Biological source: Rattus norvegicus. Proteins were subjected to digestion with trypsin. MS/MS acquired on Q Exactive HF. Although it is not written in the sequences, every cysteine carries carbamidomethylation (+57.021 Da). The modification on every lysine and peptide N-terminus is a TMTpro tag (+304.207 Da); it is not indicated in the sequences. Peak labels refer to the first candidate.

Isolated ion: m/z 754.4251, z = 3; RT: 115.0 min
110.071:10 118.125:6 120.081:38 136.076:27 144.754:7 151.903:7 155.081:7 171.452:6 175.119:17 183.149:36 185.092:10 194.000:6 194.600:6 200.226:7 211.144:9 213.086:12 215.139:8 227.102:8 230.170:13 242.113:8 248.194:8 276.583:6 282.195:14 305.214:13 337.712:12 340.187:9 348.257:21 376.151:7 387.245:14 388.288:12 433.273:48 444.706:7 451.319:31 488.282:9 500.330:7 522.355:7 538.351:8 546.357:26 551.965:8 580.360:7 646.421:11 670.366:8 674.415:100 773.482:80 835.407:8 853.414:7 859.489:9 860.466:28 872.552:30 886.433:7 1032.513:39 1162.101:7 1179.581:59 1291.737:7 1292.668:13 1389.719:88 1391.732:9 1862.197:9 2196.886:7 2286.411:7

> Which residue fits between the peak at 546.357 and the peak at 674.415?
The distance between the peaks is 128.058, which fits the residue mass of glutamine (Q), 128.059.

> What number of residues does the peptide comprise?
Its length is 17 residues.

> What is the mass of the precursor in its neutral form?
It comes to 2260.253 Da, via (m/z − 1.00728) × 3.

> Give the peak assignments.
175.119 y1 +R
488.282 y4 +ELA
860.466 y7 +MQI
1032.513 y9 +GD
1179.581 y10 +F
1292.668 y11 +L
1389.719 y12 +P
433.273 b1 +Q
546.357 b2 +L
674.415 b3 +Q
773.482 b4 +V
872.552 b5 +V
646.421 a3
183.149 int PL-CO
211.144 int PL
120.081 Imm-F
305.214 intact tag

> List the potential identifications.
QLQVVPLFGDMQIELAR (confidence 99%)